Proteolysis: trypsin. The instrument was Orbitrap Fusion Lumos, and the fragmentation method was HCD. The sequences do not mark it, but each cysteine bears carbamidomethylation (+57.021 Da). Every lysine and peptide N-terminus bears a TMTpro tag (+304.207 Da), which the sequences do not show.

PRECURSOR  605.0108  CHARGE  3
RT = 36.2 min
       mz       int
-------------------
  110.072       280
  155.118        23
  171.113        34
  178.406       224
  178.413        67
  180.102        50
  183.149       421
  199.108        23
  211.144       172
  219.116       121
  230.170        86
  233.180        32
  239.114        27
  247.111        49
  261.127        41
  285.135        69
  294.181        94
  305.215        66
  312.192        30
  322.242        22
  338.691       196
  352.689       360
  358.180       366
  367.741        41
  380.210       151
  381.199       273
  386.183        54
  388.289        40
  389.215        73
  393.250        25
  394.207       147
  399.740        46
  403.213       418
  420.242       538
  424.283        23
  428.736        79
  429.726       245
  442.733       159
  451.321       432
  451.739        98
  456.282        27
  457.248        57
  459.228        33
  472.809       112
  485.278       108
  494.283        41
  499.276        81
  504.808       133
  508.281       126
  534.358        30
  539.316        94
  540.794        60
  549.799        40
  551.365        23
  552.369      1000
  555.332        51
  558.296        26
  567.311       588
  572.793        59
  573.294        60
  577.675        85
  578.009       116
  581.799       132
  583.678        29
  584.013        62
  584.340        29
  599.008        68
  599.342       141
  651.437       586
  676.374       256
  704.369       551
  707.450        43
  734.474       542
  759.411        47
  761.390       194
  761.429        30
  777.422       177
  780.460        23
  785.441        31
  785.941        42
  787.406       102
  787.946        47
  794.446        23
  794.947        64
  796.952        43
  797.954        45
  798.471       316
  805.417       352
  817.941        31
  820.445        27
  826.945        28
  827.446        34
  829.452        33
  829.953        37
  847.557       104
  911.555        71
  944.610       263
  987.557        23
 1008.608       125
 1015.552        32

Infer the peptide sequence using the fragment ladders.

The precursor m/z of 605.0108 at charge 3+ translates to a neutral mass of 1812.011 Da.

y series (read from the C-terminus; start 19.018, water plus a proton):
y1 451.321: +432.303 = K(+304.21)
y2 552.369: +101.048 = T
y3 651.437: +99.068 = V
y4 798.471: +147.034 = M(+15.99)
y5 911.555: +113.084 = L/I
y6 1008.608: +97.053 = P
What is left from the last y ion to MH+: 804.41 = residues left unassigned

The b ions, taken from the N-terminus, build up from a proton (1.007):
b1 420.242: +419.235 = D with the terminal +304.21
b2 567.311: +147.069 = F
b3 704.369: +137.058 = H
b4 805.417: +101.048 = T
b6 1015.552: +210.135 = possibly L/I + P (order not shown)

Spectrum assigned to DFHTPIM(ox)VTK (calc. 1812.010 Da). These steps cannot tell L from I.

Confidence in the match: 0.99
Peak annotations:
451.321 → y1 +K
552.369 → y2 +T
651.437 → y3 +V
798.471 → y4 +M(ox)
399.740 → y4^2+
911.555 → y5 +I
456.282 → y5^2+
1008.608 → y6 +P
504.808 → y6^2+
555.332 → y7^2+ +T
420.242 → b1 +D
567.311 → b2 +F
704.369 → b3 +H
352.689 → b3^2+
805.417 → b4 +T
403.213 → b4^2+
451.739 → b5^2+ +P
1015.552 → b6 +I
508.281 → b6^2+
581.799 → b7^2+ +M(ox)
534.358 → y2-H2O
734.474 → y4-CH4SO
780.460 → y4-H2O
367.741 → y4-CH4SO^2+
847.557 → y5-CH4SO
424.283 → y5-CH4SO^2+
944.610 → y6-CH4SO
472.809 → y6-CH4SO^2+
787.406 → b4-H2O
394.207 → b4-H2O^2+
442.733 → b5-H2O^2+
499.276 → b6-H2O^2+
572.793 → b7-H2O^2+
539.316 → a2
676.374 → a3
777.422 → a4
987.557 → a6
583.678 → prec-CH4SO^3+
599.008 → prec-H2O^3+
599.342 → prec-NH3^3+
171.113 → int TP-CO
183.149 → int PI-CO
199.108 → int TP
211.144 → int PI
219.116 → int M(ox)V-CO
239.114 → int HT
247.111 → int M(ox)V
261.127 → int IM(ox)
285.135 → int FH
294.181 → int TPI-H2O
312.192 → int TPI
358.180 → int PIM(ox)
386.183 → int FHT
457.248 → int PIM(ox)V
459.228 → int TPIM(ox)
558.296 → int PIM(ox)VT
110.072 → Imm-H
305.215 → intact tag
573.294 → b7-H2O^2+ iso1